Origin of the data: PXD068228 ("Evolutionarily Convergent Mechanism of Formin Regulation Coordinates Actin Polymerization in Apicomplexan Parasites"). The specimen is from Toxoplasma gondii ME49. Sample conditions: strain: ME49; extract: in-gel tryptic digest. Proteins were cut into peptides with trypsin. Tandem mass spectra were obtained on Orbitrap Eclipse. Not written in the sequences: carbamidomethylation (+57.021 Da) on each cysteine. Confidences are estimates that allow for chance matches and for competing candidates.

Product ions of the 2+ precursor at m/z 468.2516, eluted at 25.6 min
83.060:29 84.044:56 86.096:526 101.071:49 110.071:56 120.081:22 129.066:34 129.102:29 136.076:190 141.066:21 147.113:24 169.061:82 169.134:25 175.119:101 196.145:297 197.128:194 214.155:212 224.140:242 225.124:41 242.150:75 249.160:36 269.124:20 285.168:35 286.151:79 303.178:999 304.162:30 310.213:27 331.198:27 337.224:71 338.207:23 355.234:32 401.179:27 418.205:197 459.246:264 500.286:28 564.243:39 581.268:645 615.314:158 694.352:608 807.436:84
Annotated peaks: Q-NH3 immonium (84.044); L/I immonium (86.096); a1 (101.071); Y immonium (136.076); y1 (175.119); a2 (214.155); b2-H2O (224.140); b2-NH3 (225.124); b2 (242.150); y2-H2O (285.168); y2-NH3 (286.151); y2 (303.178); b3-H2O (337.224); b3-NH3 (338.207); b3 (355.234); y3-NH3 (401.179); y3 (418.205); precursor-H2O^2 (459.246); b4-H2O (500.286); y4-NH3 (564.243); y4 (581.268); b5-H2O (615.314); y5 (694.352); y6 (807.436)
Matches:
#1 QLIYDQR (confidence 99%)
Formula: C41H66N12O13 | Explained intensity: 83% | Bond coverage: 6 of 6 | From protein: Helicase associated domain (Ha2) protein (TGME49_318440, A0A125YMN8) | Organism: Toxoplasma gondii